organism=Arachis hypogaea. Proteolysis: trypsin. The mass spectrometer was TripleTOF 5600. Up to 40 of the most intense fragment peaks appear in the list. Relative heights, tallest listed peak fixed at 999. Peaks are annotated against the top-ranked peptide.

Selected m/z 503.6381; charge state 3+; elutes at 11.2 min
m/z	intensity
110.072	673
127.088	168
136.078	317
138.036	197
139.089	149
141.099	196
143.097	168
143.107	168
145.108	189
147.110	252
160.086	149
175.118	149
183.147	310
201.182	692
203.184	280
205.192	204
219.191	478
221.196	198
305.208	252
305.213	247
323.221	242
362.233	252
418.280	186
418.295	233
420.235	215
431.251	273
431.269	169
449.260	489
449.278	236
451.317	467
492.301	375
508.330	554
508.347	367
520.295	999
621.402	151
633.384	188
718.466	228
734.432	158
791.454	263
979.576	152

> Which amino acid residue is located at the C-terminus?
Lysine [K].

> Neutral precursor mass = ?
1507.892 Da, obtained as 3 × (m/z − 1.00728).

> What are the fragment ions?
451.317,y1+
718.466,y4+
362.233,b1+
449.260,b2+
520.295,b3+
633.384,b4+
734.432,b5+
791.454,b6+
431.251,b2-H2O+
492.301,a3+
305.213,intact tag

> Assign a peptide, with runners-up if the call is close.
- [iTRAQ8plex]-GSAITGPIGK[iTRAQ8plex] - 99%

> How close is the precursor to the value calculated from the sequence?
Expected m/z 503.6467; deviation -17.1 ppm.